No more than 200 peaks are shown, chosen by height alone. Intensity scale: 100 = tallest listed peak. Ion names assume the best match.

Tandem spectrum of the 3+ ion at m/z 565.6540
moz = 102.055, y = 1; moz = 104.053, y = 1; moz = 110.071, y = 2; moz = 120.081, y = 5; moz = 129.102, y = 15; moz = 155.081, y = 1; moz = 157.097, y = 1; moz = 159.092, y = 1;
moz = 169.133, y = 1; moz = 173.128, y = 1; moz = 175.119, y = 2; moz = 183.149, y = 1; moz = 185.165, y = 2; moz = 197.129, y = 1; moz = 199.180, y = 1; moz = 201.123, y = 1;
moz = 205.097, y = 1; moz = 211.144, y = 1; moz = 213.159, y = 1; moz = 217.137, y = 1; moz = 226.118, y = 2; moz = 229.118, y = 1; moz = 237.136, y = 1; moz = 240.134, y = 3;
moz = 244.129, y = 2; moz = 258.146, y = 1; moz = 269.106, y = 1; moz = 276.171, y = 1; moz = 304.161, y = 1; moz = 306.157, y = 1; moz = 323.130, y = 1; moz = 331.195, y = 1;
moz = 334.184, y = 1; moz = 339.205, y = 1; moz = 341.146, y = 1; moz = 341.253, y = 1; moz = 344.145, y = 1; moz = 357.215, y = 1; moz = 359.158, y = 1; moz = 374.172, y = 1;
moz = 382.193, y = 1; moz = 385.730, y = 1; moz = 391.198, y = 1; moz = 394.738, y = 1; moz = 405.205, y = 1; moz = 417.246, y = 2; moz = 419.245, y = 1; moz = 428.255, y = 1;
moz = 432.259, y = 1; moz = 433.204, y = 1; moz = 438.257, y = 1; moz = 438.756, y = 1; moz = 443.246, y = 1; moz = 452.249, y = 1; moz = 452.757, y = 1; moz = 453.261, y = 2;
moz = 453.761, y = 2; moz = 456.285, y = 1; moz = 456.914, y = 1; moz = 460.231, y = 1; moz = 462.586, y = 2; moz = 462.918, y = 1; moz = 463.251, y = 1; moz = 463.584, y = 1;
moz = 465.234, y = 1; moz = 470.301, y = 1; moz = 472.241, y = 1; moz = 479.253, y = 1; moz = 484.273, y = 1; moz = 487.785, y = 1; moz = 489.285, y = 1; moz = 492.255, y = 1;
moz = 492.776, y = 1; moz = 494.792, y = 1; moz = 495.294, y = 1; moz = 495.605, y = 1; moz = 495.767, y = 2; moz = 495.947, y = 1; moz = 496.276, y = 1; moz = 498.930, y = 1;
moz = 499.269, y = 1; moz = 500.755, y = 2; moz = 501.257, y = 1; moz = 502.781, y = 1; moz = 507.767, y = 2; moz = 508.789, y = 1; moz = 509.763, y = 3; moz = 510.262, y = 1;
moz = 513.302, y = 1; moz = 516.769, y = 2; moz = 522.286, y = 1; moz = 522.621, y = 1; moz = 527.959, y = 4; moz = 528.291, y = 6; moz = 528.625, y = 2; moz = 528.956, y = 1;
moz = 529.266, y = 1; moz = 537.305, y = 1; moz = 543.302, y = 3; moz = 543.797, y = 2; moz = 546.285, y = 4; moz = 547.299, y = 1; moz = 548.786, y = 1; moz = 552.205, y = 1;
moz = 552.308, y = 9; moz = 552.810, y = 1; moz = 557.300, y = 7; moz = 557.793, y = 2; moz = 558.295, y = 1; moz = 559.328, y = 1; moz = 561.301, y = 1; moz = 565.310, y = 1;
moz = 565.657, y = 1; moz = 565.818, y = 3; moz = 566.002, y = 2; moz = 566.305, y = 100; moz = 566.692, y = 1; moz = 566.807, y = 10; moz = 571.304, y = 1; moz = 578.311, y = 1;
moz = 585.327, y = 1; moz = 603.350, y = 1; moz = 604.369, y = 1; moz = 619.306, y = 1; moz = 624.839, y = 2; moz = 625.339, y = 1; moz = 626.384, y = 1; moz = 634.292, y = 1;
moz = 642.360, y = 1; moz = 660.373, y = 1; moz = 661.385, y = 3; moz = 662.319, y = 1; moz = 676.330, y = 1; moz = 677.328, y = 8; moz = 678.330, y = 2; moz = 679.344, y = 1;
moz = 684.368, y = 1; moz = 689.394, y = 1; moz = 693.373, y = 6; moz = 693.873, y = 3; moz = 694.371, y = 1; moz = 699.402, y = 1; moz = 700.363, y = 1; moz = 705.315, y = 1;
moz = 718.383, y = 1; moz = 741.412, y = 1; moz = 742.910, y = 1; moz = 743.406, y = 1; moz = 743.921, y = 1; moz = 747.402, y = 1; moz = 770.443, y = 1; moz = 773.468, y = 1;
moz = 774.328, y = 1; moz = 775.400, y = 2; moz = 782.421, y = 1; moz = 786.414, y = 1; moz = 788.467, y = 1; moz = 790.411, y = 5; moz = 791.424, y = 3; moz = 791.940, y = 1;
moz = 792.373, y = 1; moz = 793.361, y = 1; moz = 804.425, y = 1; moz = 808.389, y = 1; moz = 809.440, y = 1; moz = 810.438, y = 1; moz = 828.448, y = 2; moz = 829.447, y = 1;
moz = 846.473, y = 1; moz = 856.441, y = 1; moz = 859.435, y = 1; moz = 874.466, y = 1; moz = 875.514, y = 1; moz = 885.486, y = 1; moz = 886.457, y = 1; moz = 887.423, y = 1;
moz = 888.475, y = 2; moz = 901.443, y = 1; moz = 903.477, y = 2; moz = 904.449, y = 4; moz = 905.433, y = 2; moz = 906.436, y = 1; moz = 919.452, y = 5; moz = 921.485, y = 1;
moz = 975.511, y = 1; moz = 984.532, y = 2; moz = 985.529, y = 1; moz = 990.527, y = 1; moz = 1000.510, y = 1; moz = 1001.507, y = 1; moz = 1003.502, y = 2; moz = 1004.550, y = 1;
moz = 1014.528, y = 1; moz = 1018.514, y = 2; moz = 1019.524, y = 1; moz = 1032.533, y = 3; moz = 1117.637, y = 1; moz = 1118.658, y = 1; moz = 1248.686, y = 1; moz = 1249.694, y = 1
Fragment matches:
175.119 y(1) +R
306.157 y(2) +M
419.245 y(3) +L
661.385 y(5) +NK
331.195 y(5) 2+
875.514 y(7) +TI
438.257 y(7) 2+
1004.550 y(8) +E
502.781 y(8) 2+
1117.637 y(9) +I
559.328 y(9) 2+
1248.686 y(10) +M
624.839 y(10) 2+
693.373 y(11) 2+ +H
462.586 y(11) 3+
742.910 y(12) 2+ +V
495.605 y(12) 3+
527.959 y(13) 3+ +P
211.144 b(2) +IP
578.311 b(5) +VHM
921.485 b(8) +IET
684.368 y(11)-H2O 2+
782.421 y(13)-H2O 2+
903.477 b(8)-H2O
452.249 b(8)-H2O 2+
508.789 b(9)-H2O 2+
183.149 a(2)
565.657 precursor 3+
102.055 imm. E
104.053 imm. M
110.071 imm. H
438.756 y(7) 2+ iso1
462.918 y(11) 3+ iso1
463.251 y(11) 3+ iso2
463.584 y(11) 3+ iso3
528.291 y(13) 3+ iso1
528.625 y(13) 3+ iso2
528.956 y(13) 3+ iso3
625.339 y(10) 2+ iso1
693.873 y(11) 2+ iso1
694.371 y(11) 2+ iso2
743.406 y(12) 2+ iso1
1249.694 y(10) iso1
Sequences that fit:
1. IPVHMIETINKLMR (90%)
Modifications: none
Formula: C75H131N21O19S2
Precursor error: +1.8 ppm
Backbone bonds with an ion: 12 of 13
Precursor neutral mass: 1693.940 Da
Residues whose order the peaks leave open: N10-K11
Another precursor seems to contribute: FKNEDASLLMELER [z=3] - b(2) 276.171, y(2) 304.161, y(3) 417.246, y(4) 546.285, y(5) 677.328, b(6) 705.315, y(6) 790.411, b(8) 905.433, y(8) 990.527, b(9) 1018.514

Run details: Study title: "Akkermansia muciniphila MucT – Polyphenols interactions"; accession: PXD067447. Derived from Akkermansia muciniphila ATCC BAA-835. Sample conditions: strain: MucT (ATCC BAA-835); material: cells; medium: basal medium; treatment: vehicle control; time: 21 h. Digestion protease: trypsin. The spectra come from Orbitrap Exploris 480, and fragmentation was by HCD.